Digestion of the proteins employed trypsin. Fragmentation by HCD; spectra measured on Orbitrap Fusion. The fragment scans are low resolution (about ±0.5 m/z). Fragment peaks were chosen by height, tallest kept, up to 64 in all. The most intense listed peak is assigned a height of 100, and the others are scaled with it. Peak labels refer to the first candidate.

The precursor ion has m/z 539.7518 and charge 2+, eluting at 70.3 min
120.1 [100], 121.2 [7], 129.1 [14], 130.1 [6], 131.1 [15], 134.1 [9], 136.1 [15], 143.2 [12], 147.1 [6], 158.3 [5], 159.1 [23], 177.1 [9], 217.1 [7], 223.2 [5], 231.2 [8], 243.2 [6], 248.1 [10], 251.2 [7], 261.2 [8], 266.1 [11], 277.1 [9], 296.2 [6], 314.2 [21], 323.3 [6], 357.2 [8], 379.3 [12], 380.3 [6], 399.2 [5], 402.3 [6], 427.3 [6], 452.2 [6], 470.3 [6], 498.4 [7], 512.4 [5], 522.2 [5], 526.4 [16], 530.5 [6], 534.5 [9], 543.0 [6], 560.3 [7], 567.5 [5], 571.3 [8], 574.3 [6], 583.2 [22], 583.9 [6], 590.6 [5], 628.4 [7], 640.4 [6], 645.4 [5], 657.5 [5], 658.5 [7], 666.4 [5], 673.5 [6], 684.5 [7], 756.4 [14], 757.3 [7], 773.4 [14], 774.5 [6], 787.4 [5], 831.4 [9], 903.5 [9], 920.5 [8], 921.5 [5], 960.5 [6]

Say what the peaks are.
134.1,y1
248.1,y2
645.4,y5
323.3,y5^2
773.4,y7
920.5,y8
159.1,b2
571.3,b6
684.5,b7
831.4,b8
231.2,y2-NH3
628.4,y5-NH3
314.2,y5-H2O^2
756.4,y7-NH3
903.5,y8-NH3
960.5,y9-NH3
666.4,b7-H2O
131.1,a2
120.1,F immonium
757.3,y7-NH3 M+1
774.5,y7 M+1
921.5,y8 M+1

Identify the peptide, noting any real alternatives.
  TGFGAHLFND (prob. 0.99)

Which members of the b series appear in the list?
b2, b6, b7 and b8.

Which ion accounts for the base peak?
The peak at m/z 120.1 is the ion F immonium, which here means the immonium ion of phenylalanine.

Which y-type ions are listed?
y1, y2, y5, y7 and y8.

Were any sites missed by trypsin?
The peptide contains none.